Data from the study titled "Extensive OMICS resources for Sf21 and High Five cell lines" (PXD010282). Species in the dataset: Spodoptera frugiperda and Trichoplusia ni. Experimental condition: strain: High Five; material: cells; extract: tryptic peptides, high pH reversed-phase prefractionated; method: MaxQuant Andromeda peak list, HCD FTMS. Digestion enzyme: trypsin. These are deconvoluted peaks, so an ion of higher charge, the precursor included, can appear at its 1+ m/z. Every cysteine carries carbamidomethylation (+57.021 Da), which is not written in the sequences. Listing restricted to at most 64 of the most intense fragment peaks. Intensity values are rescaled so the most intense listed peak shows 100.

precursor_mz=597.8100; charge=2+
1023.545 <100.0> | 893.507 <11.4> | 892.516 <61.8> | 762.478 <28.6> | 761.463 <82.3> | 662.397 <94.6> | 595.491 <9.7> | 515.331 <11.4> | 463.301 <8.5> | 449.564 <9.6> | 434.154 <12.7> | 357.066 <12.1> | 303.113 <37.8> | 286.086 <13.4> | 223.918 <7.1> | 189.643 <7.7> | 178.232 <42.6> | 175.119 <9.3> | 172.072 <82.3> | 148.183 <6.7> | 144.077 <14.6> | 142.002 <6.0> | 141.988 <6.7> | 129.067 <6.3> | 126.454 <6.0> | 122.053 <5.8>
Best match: (+43.01)-QMMVFNLIR (90%)
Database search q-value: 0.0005
Neutral mass: 1193.605 Da
Ion assignments: y8 (1023.545); y5 (662.397); b1 (172.072); y6 (761.463); y7 (892.516); b2 (303.113); a1 (144.077); b2-NH3 (286.086); b3 (434.154); y4 (515.331); y1 (175.119)